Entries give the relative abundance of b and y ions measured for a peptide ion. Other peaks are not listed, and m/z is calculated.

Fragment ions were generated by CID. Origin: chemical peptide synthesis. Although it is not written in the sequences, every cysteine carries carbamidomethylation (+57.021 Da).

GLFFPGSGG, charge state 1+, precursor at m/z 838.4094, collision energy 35
318.181, 20 = b3 / 374.167, 999 = y5 / 465.250, 20 = b4 / 521.235, 330 = y6 / 562.302, 40 = b5 / 619.324, 60 = b6 / 668.304, 70 = y7 / 706.356, 220 = b7 / 763.377, 130 = b8

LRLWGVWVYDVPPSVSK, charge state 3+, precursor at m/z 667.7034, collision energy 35
234.145, 30 = y2 / 307.679, 50 = y6++ / 333.213, 20 = y3 / 357.213, 40 = y7++ / 383.277, 10 = b3 / 414.727, 10 = y8++ / 456.266, 100 = b7++ / 496.258, 180 = y9++ / 505.800, 270 = b8++ / 517.298, 60 = y5
545.793, 70 = y10++ / 569.356, 40 = b4 / 587.332, 240 = b9++ / 614.351, 999 = y6 / 626.377, 30 = b5 / 638.832, 400 = y11++ / 644.846, 420 = b10++ / 688.366, 20 = y12++ / 694.380, 759 = b11++ / 713.419, 140 = y7
716.877, 10 = y13++ / 725.446, 110 = b6 / 742.906, 20 = b12++ / 791.432, 20 = b13++ / 809.917, 30 = y14++ / 828.446, 260 = y8 / 834.948, 20 = b14++ / 866.459, 20 = y15++ / 884.483, 150 = b15++ / 911.525, 100 = b7
927.999, 30 = b16++ / 991.509, 240 = y9 / 1010.593, 120 = b8 / 1090.578, 30 = y10 / 1288.684, 30 = b10 / 1387.752, 10 = b11

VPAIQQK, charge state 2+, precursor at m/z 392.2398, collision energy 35
197.128, 50 = b2 / 268.166, 10 = b3 / 342.706, 999 = y6++ / 381.250, 20 = b4 / 403.230, 20 = y3 / 516.314, 40 = y4 / 587.351, 220 = y5 / 684.404, 120 = y6

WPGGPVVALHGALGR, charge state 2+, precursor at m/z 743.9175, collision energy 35
232.140, 23 = y2 / 341.161, 46 = b3 / 345.224, 46 = y3 / 398.182, 70 = b4 / 416.262, 46 = y4 / 447.269, 70 = y9++ / 473.283, 232 = y5 / 495.235, 23 = b5 / 507.780, 70 = b10++ / 545.330, 70 = y11++
571.809, 46 = b12++ / 573.841, 139 = y12++ / 594.303, 93 = b6 / 602.352, 743 = y13++ / 610.342, 349 = y6 / 628.351, 70 = b13++ / 650.878, 999 = y14++ / 693.372, 163 = b7 / 723.426, 232 = y7 / 764.409, 46 = b8
794.463, 511 = y8 / 877.493, 93 = b9 / 893.532, 209 = y9 / 992.600, 23 = y10 / 1014.552, 139 = b10 / 1071.573, 46 = b11 / 1089.653, 302 = y11 / 1142.611, 23 = b12 / 1146.674, 139 = y12 / 1203.696, 256 = y13
1255.695, 46 = b13 / 1300.748, 46 = y14 / 1312.716, 23 = b14

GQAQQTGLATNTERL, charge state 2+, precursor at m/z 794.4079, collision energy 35
257.124, 43 = b3 / 288.203, 87 = y2 / 385.183, 87 = b4 / 417.246, 87 = y3 / 513.242, 109 = b5 / 518.293, 348 = y4 / 538.291, 65 = y10++ / 602.320, 43 = y11++ / 614.289, 261 = b6 / 632.336, 586 = y5
666.349, 261 = y12++ / 671.311, 152 = b7 / 701.868, 717 = y13++ / 728.861, 999 = b14++ / 733.384, 803 = y6 / 765.897, 803 = y14++ / 784.395, 695 = b8 / 804.421, 825 = y7 / 855.432, 348 = b9 / 917.505, 217 = y8
956.480, 239 = b10 / 974.527, 847 = y9 / 1070.522, 174 = b11 / 1075.574, 608 = y10 / 1171.570, 43 = b12 / 1203.633, 391 = y11 / 1300.613, 65 = b13 / 1331.691, 43 = y12 / 1402.729, 87 = y13

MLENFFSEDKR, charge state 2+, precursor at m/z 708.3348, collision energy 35
245.132, 120 = b2 / 303.214, 939 = y2 / 374.174, 140 = b3 / 391.196, 60 = y6++ / 418.241, 130 = y3 / 464.730, 20 = y7++ / 488.217, 100 = b4 / 521.751, 210 = y8++ / 547.283, 130 = y4 / 586.273, 629 = y9++
634.315, 769 = y5 / 635.286, 400 = b5 / 642.815, 350 = y10++ / 781.384, 999 = y6 / 782.354, 470 = b6 / 869.386, 70 = b7 / 928.452, 470 = y7 / 998.429, 40 = b8 / 1042.495, 509 = y8 / 1113.456, 549 = b9
1171.538, 370 = y9 / 1241.551, 30 = b10 / 1284.622, 30 = y10

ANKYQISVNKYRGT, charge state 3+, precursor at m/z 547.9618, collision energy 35
186.087, 20 = b2 / 312.677, 31 = y5++ / 314.182, 41 = b3 / 333.188, 41 = y3 / 369.698, 122 = y6++ / 403.214, 31 = b7++ / 419.233, 61 = y7++ / 452.748, 41 = b8++ / 462.749, 214 = y8++ / 477.246, 82 = b4
496.251, 306 = y4 / 509.769, 61 = b9++ / 519.291, 133 = y9++ / 573.817, 10 = b10++ / 583.320, 245 = y10++ / 605.304, 41 = b5 / 624.346, 133 = y5 / 664.852, 999 = y11++ / 718.388, 71 = b6 / 728.899, 907 = y12++
733.399, 10 = b12++ / 738.389, 265 = y6 / 761.910, 61 = b13++ / 785.920, 10 = y13++ / 805.420, 41 = b7 / 837.458, 51 = y7 / 904.489, 20 = b8 / 924.490, 71 = y8 / 1018.532, 20 = b9 / 1037.574, 31 = y9

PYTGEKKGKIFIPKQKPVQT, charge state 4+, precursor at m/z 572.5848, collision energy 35
248.124, 10 = y2 / 261.123, 70 = b2 / 362.171, 30 = b3 / 402.716, 30 = b7++ / 417.236, 10 = b11+++ / 444.245, 40 = y4 / 454.931, 260 = b12+++ / 463.277, 130 = y8++ / 487.282, 50 = b13+++ / 495.274, 60 = b9++
519.819, 40 = y9++ / 529.980, 130 = b14+++ / 538.003, 90 = y14+++ / 548.235, 210 = b5 / 551.816, 160 = b10++ / 580.701, 70 = y15+++ / 593.353, 20 = y10++ / 615.365, 60 = b16+++ / 625.351, 50 = b11++ / 642.723, 130 = y17+++
647.716, 20 = b17+++ / 649.895, 20 = y11++ / 676.330, 999 = b6 / 680.738, 140 = b18+++ / 681.893, 170 = b12++ / 700.399, 70 = y6 / 713.943, 10 = y12++ / 723.424, 310 = b19+++ / 730.419, 20 = b13++ / 730.760, 500 = y19+++
742.453, 160 = y13++ / 794.466, 80 = b14++ / 804.425, 10 = b7 / 806.501, 130 = y14++ / 828.494, 10 = y7 / 925.547, 80 = y8 / 1102.625, 30 = b10

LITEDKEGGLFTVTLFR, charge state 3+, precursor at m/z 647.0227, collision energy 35
227.175, 80 = b2 / 322.187, 90 = y2 / 328.223, 20 = b3 / 368.721, 20 = y6++ / 435.271, 100 = y3 / 442.255, 110 = y7++ / 457.266, 10 = b4 / 528.782, 40 = b10++ / 536.319, 380 = y4 / 572.293, 30 = b5
602.316, 130 = b11++ / 620.340, 20 = y11++ / 635.388, 470 = y5 / 652.840, 10 = b12++ / 684.388, 60 = y12++ / 700.388, 20 = b6 / 702.374, 70 = b13++ / 736.435, 240 = y6 / 741.901, 40 = y13++ / 752.898, 90 = b14++
806.422, 60 = y14++ / 809.440, 40 = b15++ / 856.946, 999 = y15++ / 883.504, 120 = y7 / 913.488, 20 = y16++ / 943.473, 40 = b9 / 1056.557, 90 = b10 / 1203.626, 20 = b11

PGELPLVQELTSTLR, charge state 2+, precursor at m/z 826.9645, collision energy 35
397.208, 30 = b4 / 476.283, 30 = y4 / 577.330, 283 = y5 / 607.345, 15 = b6 / 628.864, 45 = y11++ / 685.406, 89 = y12++ / 690.414, 45 = y6 / 706.413, 537 = b7 / 749.927, 313 = y13++ / 778.438, 60 = y14++
819.457, 134 = y7 / 834.472, 45 = b8 / 947.516, 209 = y8 / 963.515, 104 = b9 / 1046.584, 60 = y9 / 1076.599, 999 = b10 / 1177.646, 30 = b11 / 1256.721, 60 = y11 / 1369.805, 30 = y12 / 1498.848, 15 = y13
1555.869, 15 = y14

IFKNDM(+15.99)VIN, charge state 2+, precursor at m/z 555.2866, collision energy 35
246.145, 195 = y2 / 252.152, 24 = b4++ / 261.160, 341 = b2 / 345.213, 146 = y3 / 383.184, 268 = b6++ / 389.255, 73 = b3 / 425.210, 49 = y7++ / 432.718, 341 = b7++ / 489.260, 292 = b8++ / 492.249, 122 = y4
498.745, 707 = y8++ / 503.298, 97 = b4 / 607.276, 24 = y5 / 618.325, 146 = b5 / 721.319, 171 = y6 / 765.360, 244 = b6 / 849.413, 999 = y7 / 864.428, 463 = b7 / 977.512, 244 = b8 / 996.482, 146 = y8